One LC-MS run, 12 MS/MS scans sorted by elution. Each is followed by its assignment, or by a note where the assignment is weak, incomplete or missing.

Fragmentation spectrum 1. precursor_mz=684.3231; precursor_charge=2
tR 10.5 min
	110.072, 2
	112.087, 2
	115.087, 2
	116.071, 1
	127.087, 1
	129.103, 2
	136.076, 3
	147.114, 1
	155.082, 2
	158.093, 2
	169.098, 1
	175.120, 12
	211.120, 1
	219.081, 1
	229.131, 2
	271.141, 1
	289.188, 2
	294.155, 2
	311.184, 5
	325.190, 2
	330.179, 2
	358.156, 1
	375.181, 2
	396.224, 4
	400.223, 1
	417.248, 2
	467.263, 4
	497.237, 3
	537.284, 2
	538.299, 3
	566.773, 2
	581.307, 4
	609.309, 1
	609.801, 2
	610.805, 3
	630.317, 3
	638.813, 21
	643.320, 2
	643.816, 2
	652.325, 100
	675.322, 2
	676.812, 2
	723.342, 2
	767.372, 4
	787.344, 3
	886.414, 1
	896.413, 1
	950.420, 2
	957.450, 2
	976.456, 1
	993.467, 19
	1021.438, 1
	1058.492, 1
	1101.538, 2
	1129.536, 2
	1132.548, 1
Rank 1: M(+15.99)ARPEGEYATAR (fair, 75%)
Labelled peaks: 112.087 is imm R-NH3, 136.076 is imm Y, 155.082 is b2-CH4SO, 158.093 is y1-NH3, 175.120 is y1, 219.081 is b2, 229.131 is y2-NH3, 311.184 is b3-CH4SO, 330.179 is y3-NH3, 358.156 is b3-NH3, 375.181 is b3, 497.237 is y9(2+), 566.773 is y10-NH3(2+), 581.307 is y5, 610.805 is y11(2+), 652.325 is precursor-CH4SO(2+), 675.322 is precursor-H2O(2+), 723.342 is b7-CH4SO, 767.372 is y7, 787.344 is b7, 886.414 is b8-CH4SO, 896.413 is y8, 957.450 is b9-CH4SO, 993.467 is y9, 1021.438 is b9, 1058.492 is b10-CH4SO, 1129.536 is b11-CH4SO, 1132.548 is y10-NH3

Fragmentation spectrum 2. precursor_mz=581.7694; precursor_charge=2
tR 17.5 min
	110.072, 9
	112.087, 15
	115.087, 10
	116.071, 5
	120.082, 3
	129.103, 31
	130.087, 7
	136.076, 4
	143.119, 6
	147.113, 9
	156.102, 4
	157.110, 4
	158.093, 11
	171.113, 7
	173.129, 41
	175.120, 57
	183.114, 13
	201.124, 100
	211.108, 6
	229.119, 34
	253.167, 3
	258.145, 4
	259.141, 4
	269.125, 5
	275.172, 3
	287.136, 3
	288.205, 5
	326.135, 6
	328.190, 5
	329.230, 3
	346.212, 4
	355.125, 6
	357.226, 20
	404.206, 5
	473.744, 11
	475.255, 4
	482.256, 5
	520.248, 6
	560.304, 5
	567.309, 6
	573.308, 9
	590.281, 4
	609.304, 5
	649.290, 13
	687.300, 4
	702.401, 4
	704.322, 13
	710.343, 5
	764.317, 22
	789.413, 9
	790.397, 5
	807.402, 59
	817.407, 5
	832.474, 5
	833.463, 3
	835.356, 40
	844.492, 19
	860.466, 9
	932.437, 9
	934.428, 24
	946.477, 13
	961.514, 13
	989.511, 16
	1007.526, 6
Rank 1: unidentified

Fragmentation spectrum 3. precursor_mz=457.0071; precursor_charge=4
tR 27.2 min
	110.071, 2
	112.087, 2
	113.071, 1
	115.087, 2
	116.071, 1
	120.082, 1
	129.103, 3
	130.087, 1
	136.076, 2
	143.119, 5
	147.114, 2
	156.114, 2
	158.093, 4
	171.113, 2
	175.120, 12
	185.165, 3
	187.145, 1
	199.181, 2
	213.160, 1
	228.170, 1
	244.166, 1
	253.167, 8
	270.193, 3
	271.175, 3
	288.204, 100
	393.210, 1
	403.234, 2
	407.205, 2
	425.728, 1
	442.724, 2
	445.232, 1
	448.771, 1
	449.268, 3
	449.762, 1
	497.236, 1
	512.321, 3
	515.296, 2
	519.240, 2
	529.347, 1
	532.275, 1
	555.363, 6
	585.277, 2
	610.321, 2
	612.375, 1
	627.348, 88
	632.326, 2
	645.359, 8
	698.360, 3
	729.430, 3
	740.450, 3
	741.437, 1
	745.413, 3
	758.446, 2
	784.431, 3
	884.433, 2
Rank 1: GHIHPN(+0.98)GVAVLTLDRPK (fair, 80%)
Labelled peaks: 110.071 is imm H, 112.087 is imm R-NH3, 129.103 is y1-H2O, 130.087 is y1-NH3, 147.114 is y1, 244.166 is y2, 407.205 is b8(2+), 442.724 is b9(2+), 445.232 is b4, 515.296 is y4, 729.430 is y6, 884.433 is b9

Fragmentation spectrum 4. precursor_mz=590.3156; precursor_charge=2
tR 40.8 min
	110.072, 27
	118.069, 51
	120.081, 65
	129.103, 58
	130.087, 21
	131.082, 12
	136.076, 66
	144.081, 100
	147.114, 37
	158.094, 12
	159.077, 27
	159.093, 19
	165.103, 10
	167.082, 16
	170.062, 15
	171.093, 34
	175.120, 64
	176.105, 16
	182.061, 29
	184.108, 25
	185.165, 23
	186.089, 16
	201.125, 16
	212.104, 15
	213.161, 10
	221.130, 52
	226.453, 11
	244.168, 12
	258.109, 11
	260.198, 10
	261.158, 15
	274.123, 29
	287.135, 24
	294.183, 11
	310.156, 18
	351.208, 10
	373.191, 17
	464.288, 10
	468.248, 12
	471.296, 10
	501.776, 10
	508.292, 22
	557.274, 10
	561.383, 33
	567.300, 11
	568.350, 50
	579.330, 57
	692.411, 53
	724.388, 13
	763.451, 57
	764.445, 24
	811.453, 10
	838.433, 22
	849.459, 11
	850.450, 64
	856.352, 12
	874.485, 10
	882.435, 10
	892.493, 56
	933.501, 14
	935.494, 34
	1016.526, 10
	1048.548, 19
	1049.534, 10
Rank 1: TGQEALASVFR at M+1 (firm, 99%)
Calculated monoisotopic mass: 1177.6091 Da
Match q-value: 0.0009
Labelled peaks: 120.081 is imm F, 131.082 is a2, 158.094 is y1-NH3, 159.077 is b2, 175.120 is y1, 287.135 is b3, 501.776 is y9-H2O(2+), 508.292 is y4, 579.330 is y5, 692.411 is y6, 763.451 is y7, 874.485 is y8-H2O, 892.493 is y8

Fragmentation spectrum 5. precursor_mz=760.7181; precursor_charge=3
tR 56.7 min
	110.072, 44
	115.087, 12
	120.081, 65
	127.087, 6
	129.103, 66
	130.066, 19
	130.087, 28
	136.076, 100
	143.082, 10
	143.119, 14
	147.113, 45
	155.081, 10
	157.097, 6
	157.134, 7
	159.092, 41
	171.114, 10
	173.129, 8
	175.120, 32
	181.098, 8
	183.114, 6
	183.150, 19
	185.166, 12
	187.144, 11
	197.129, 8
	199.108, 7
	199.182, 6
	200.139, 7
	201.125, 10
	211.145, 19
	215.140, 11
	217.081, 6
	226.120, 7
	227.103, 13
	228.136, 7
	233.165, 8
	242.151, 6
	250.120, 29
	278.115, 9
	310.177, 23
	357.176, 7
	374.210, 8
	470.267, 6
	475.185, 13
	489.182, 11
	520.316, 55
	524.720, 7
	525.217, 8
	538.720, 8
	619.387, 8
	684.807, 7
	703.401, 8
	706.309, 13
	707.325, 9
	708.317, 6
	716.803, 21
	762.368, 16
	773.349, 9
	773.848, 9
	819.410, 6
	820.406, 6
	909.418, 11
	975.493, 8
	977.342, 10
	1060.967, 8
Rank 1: NYYHDM(+15.99)HVIQDLLVPLYK at M+3 (good, 90%)
Calculated monoisotopic mass: 2276.1300 Da
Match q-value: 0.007
Labelled peaks: 110.072 is imm H, 129.103 is y1-H2O, 130.087 is y1-NH3, 136.076 is imm Y, 147.113 is y1, 250.120 is a2, 278.115 is b2, 310.177 is y2, 357.176 is int IQD, 374.210 is int PLY, 470.267 is int IQDL, 489.182 is b7(2+), 520.316 is y4, 538.720 is b8(2+), 619.387 is y5, 716.803 is b11(2+), 773.349 is b12(2+), 773.848 is b12(2+) isotope, 975.493 is b16-H2O(2+)

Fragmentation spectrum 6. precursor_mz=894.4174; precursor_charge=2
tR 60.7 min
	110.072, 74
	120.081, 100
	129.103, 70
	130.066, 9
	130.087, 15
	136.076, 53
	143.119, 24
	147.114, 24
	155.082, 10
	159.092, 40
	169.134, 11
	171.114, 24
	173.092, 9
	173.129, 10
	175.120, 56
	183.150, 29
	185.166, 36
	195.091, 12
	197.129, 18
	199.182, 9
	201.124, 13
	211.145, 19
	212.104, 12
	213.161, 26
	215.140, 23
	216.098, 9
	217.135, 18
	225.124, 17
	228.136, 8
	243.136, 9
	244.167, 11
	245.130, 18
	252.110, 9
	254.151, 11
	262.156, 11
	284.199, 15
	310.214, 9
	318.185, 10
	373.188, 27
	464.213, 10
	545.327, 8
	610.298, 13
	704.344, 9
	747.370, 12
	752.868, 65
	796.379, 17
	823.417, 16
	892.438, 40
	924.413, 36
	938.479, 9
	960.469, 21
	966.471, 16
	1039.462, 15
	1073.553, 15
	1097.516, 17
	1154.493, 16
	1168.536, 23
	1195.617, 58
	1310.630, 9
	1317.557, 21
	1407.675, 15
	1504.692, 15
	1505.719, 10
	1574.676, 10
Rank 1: AVFASGSPFPSFEYD(-18.01)GK (speculative, 25%); else VIAWYDNEWGYSQR at M+1 (speculative, 10%); else IVAWYDNEWGYSQR at M+1 (speculative, 10%)
Different peptides fit this precursor.
Labelled peaks, assuming the first: 120.081 is imm F, 129.103 is y1-H2O, 130.087 is y1-NH3, 136.076 is imm Y, 143.119 is a2, 147.114 is y1, 171.114 is b2, 216.098 is int ASG, 318.185 is b3, 464.213 is y4, 924.413 is y8, 1168.536 is y10

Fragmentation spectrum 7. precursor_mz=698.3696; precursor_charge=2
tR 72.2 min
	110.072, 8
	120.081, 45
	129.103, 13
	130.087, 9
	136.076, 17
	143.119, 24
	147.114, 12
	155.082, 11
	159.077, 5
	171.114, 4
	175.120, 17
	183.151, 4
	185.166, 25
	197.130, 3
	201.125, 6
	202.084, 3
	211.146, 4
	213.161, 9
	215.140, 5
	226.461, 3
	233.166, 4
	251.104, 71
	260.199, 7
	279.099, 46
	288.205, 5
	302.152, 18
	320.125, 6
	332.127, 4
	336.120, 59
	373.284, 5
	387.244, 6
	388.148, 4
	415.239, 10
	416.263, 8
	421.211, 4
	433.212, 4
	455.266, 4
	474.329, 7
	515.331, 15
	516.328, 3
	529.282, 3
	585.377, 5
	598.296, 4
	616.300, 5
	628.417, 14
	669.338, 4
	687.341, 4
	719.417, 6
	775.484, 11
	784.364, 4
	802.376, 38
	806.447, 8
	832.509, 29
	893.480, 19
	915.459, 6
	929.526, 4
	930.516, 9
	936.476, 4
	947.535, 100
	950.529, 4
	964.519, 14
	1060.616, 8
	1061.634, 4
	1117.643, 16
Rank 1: DYGIN(+0.98)GFIVQLR (firm, 99%)
Calculated monoisotopic mass: 1394.7194 Da
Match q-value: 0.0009
Labelled peaks: 120.081 is imm F, 136.076 is imm Y, 143.119 is int GI-CO, 171.114 is int GI, 175.120 is y1, 185.166 is int IV-CO, 213.161 is int IV, 251.104 is a2, 279.099 is b2, 288.205 is y2, 320.125 is int N(+0.98)GF, 336.120 is b3, 416.263 is y3, 433.212 is int IN(+0.98)GF, 515.331 is y4, 628.417 is y5, 775.484 is y6, 832.509 is y7, 930.516 is y8-NH3, 947.535 is y8, 1060.616 is y9, 1117.643 is y10

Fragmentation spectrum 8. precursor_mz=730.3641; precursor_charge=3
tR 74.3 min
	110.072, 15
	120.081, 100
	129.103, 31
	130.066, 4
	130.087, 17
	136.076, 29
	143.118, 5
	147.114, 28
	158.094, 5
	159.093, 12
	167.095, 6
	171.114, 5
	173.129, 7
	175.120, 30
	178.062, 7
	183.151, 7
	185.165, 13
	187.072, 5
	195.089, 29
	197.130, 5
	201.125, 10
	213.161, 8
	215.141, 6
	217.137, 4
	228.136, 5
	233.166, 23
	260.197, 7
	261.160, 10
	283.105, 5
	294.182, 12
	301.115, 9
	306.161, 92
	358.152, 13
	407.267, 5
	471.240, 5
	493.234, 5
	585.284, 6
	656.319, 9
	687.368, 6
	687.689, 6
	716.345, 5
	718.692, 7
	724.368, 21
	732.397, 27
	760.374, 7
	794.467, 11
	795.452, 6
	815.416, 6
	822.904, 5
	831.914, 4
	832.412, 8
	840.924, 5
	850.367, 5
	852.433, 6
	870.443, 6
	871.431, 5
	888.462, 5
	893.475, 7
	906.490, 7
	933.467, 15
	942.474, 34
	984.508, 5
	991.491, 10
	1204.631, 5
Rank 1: EGNLIWPLLLDNVRPDMR, carrying a calcium ion in place of two protons (+37.947 Da) at an undetermined site (tentative, 40%)
Labelled peaks: 158.094 is y1-NH3, 159.093 is imm W, 175.120 is y1, 187.072 is b2, 283.105 is b3-H2O, 301.115 is b3, 306.161 is y2, 493.234 is int LLLD(+37.95), 724.368 is precursor-H2O(3+), 822.904 is y13-H2O(2+), 831.914 is y13(2+), 832.412 is y13(2+) isotope, 888.462 is y14(2+), 933.467 is b16-H2O(2+), 942.474 is b16(2+)

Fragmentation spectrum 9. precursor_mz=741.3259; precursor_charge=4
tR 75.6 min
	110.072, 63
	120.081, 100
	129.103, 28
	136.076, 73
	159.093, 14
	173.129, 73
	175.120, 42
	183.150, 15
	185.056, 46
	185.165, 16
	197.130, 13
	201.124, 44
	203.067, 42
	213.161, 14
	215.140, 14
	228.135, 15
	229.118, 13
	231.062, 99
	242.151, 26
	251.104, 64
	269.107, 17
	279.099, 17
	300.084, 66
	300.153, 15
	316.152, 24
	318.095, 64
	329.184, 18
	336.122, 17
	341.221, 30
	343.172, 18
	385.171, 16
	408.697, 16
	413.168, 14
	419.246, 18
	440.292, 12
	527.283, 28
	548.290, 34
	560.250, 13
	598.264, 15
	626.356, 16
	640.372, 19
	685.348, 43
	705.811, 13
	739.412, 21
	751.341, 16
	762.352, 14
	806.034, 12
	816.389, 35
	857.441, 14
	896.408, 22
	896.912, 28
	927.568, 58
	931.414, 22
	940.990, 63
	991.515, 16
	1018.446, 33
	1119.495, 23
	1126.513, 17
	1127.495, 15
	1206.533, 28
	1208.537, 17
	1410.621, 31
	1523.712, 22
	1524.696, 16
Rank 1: DESLDYGANFAHMLGFSSSDMHELMR at M+2 (good, 85%)
Calculated monoisotopic mass: 2959.2575 Da
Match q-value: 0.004
Labelled peaks: 110.072 is imm H, 120.081 is imm F, 136.076 is imm Y, 175.120 is y1, 229.118 is y5(3+), 316.152 is int SLD, 336.122 is int DYG, 343.172 is y5(2+), 408.697 is y6(2+), 419.246 is y3, 548.290 is y4, 685.348 is y5, 816.389 is y6, 931.414 is y7, 1018.446 is y8, 1119.495 is y20(2+)

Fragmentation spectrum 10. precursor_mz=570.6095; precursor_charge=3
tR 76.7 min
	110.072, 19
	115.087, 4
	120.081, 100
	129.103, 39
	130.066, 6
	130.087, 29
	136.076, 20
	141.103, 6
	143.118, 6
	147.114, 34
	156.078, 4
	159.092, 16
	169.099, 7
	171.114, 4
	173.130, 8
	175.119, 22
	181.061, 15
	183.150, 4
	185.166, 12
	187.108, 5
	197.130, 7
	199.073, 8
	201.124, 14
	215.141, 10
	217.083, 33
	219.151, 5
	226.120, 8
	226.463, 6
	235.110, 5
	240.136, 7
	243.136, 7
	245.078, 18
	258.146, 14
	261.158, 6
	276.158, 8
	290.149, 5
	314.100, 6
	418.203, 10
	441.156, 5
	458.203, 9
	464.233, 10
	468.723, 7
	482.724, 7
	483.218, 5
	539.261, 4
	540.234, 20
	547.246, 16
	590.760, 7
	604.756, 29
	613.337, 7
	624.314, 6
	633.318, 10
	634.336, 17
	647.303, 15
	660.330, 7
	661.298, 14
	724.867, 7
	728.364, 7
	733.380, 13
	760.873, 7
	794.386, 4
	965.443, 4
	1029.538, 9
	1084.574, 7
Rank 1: DESIASLPIDELIEK + a calcium ion in place of two protons (+37.947 Da) (site open) (tentative, 40%)
Labelled peaks: 129.103 is y1-H2O, 130.066 is y2-NH3(2+), 130.087 is y1-NH3, 147.114 is y1, 217.083 is a2, 245.078 is b2, 258.146 is y2-H2O, 276.158 is y2, 314.100 is b3-H2O, 624.314 is y11-H2O(2+), 633.318 is y11(2+), 724.867 is y13-NH3(2+), 733.380 is y13(2+)

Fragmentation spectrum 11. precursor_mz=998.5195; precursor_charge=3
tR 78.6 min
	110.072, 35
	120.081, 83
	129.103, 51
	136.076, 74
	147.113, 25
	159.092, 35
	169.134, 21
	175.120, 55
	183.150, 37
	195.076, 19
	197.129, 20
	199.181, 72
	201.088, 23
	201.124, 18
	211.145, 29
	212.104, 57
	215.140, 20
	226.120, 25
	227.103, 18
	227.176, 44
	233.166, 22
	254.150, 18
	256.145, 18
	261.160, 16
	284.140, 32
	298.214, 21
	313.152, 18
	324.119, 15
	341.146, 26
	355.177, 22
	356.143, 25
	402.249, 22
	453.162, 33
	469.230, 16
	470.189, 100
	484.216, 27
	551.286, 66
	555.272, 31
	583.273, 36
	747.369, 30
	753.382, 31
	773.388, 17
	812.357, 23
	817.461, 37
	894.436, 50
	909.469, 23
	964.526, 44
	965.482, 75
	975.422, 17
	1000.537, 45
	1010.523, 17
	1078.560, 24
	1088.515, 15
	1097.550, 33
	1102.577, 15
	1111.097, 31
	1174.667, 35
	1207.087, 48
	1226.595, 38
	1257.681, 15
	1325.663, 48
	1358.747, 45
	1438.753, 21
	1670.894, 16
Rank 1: AEAPVGFTPPQLDPNTPSPIFGGSTGGLLR (good, 90%)
Calculated monoisotopic mass: 2992.5294 Da
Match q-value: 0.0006
Cleavage: one end was not made by the enzyme
Labelled peaks: 120.081 is imm F, 175.120 is y1, 201.088 is b2, 773.388 is b8, 817.461 is y9, 964.526 is y10, 1102.577 is y22-NH3(2+), 1111.097 is y22(2+), 1174.667 is y12, 1358.747 is y14, 1670.894 is y17

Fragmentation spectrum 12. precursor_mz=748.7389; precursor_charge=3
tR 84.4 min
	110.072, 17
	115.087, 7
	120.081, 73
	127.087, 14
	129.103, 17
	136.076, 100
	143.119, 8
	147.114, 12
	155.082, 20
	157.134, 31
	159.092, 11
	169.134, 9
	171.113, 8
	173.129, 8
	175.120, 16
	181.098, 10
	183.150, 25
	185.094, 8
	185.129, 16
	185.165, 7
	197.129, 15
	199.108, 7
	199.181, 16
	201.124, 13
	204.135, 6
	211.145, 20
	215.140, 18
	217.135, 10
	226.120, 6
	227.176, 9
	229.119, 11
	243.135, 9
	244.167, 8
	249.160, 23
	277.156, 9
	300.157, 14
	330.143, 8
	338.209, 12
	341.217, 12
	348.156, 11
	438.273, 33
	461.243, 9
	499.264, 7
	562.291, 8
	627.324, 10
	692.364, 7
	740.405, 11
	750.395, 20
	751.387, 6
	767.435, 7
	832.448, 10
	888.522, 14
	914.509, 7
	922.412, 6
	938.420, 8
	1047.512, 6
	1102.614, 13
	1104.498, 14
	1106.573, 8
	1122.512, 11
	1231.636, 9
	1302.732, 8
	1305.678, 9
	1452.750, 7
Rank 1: ALDAGIVAQAALDVFTVEPPPK + a sodium ion in place of a proton (+21.982 Da) (site open) (tentative, 40%)
Labelled peaks: 120.081 is imm F, 129.103 is y1-H2O, 147.114 is y1, 157.134 is a2, 171.113 is y3(2+), 185.129 is b2, 244.167 is y2, 300.157 is b3, 341.217 is y3, 438.273 is y4, 767.435 is y7, 914.509 is y8, 1231.636 is b13

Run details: Digestion: trypsin. Peptides were fragmented with HCD.